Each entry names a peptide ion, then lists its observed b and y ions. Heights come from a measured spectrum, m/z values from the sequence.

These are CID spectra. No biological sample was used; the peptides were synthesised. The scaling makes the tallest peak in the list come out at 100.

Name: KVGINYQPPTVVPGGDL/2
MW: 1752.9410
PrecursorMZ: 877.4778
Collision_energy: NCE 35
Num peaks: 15
458.225 55 y5
557.293 12 y6
648.869 1 b12(2+)
675.382 2 b6
754.417 1 b15(2+)
803.441 40 b7
811.930 6 b16(2+)
854.462 5 y9
900.494 2 b8
951.515 42 y10
1079.573 3 y11
1098.594 2 b10
1197.663 18 b11
1296.731 100 b12
1356.679 1 y13

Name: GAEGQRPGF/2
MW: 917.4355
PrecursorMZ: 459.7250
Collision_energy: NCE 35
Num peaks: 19
166.086 9 y1
223.108 1 y2
258.108 13 b3
302.664 1 y5(2+)
315.130 6 b4
320.160 100 y3
331.174 4 y6(2+)
348.675 2 b7(2+)
377.186 12 b8(2+)
395.696 71 y7(2+)
431.214 9 y8(2+)
443.188 20 b5
476.262 46 y4
599.290 75 b6
604.320 24 y5
661.342 77 y6
696.342 1 b7
753.364 8 b8
790.384 16 y7

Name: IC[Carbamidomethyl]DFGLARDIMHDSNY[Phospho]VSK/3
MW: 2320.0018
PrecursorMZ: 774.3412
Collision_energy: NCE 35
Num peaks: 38
234.145 4 y2
274.122 7 b2
333.213 3 y3
389.149 15 b3
467.234 1 b8(2+)
515.206 29 y8(2+)
524.748 6 b9(2+)
536.217 2 b4
576.243 5 y4
581.290 10 b10(2+)
593.239 4 b5
637.268 25 y10(2+)
690.286 6 y5
694.781 4 y11(2+)
706.323 4 b6
715.339 19 b12(2+)
777.318 5 y6
808.350 13 y13(2+)
816.369 7 b14(2+)
864.892 6 y14(2+)
873.390 3 b15(2+)
892.345 25 y7
893.403 42 y15(2+)
933.461 4 b8
966.937 57 y16(2+)
994.905 13 b16(2+)
1024.451 100 y17(2+)
1029.404 15 y8
1044.439 10 b17(2+)
1048.488 24 b9
1087.955 14 b18(2+)
1104.466 29 y18(2+)
1160.444 6 y9
1161.572 10 b10
1273.528 3 y10
1292.613 14 b11
1429.672 1 b12
1544.698 2 b13

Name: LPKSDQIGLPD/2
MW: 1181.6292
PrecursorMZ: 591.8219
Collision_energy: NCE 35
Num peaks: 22
211.144 2 b2
231.098 46 y2
339.239 2 b3
344.182 4 y3
391.724 1 b7(2+)
401.203 2 y4
420.235 2 b8(2+)
426.271 1 b4
476.777 7 b9(2+)
486.753 2 y9(2+)
514.287 6 y5
525.303 20 b10(2+)
535.280 19 y10(2+)
541.298 8 b5
642.346 2 y6
669.357 5 b6
757.373 2 y7
782.441 11 b7
839.462 6 b8
844.405 2 y8
952.546 100 b9
972.500 3 y9

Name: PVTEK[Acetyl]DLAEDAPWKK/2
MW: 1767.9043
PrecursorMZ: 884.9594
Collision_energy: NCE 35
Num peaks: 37
275.208 3 y2
298.176 13 b3
413.221 5 b7(2+)
427.219 23 b4
461.287 9 y3
513.261 2 b9(2+)
529.287 4 y9(2+)
558.340 54 y4
570.775 3 b10(2+)
586.801 2 y10(2+)
597.324 63 b5
606.293 1 b11(2+)
629.377 100 y5
654.820 2 b12(2+)
671.854 9 y11(2+)
712.351 40 b6
736.375 7 y12(2+)
744.404 27 y6
747.859 1 b13(2+)
786.899 100 y13(2+)
811.907 5 b14(2+)
825.435 15 b7
836.433 12 y14(2+)
873.446 24 y7
896.472 13 b8
944.484 41 y8
1025.515 17 b9
1057.568 40 y9
1140.542 72 b10
1172.595 35 y10
1211.579 29 b11
1308.632 2 b12
1342.700 20 y11
1471.743 7 y12
1494.711 8 b13
1572.790 9 y13
1622.806 4 b14

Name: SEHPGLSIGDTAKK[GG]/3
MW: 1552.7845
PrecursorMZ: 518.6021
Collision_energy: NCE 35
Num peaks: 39
177.574 2 b3(2+)
195.129 3 y2(2+)
217.082 7 b2
226.100 8 b4(2+)
254.611 1 b5(2+)
261.156 25 y1
281.171 13 y4(2+)
311.153 3 b6(2+)
338.685 20 y5(2+)
354.141 41 b3
354.669 11 b7(2+)
367.196 37 y6(2+)
389.251 22 y2
411.211 72 b8(2+)
423.738 37 y7(2+)
439.722 42 b9(2+)
451.194 16 b4
460.288 69 y3
467.254 20 y8(2+)
497.235 87 b10(2+)
508.215 21 b5
547.759 42 b11(2+)
552.306 11 y10(2+)
561.336 36 y4
583.278 13 b12(2+)
600.833 58 y11(2+)
621.299 34 b6
647.325 43 b13(2+)
669.362 29 y12(2+)
676.362 78 y5
708.331 48 b7
733.384 100 y6
821.415 43 b8
846.468 5 y7
878.437 8 b9
933.500 2 y8
993.464 4 b10
1094.511 1 b11
1165.548 3 b12

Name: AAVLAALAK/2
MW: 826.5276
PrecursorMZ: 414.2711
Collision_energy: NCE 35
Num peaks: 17
143.081 11 b2
147.113 2 y1
218.150 4 y2
242.150 30 b3
331.234 4 y3
343.234 77 y7(2+)
355.234 22 b4
378.753 2 y8(2+)
402.271 16 y4
426.271 9 b5
473.308 67 y5
497.308 5 b6
586.392 100 y6
610.392 7 b7
681.429 6 b8
685.461 90 y7
756.498 3 y8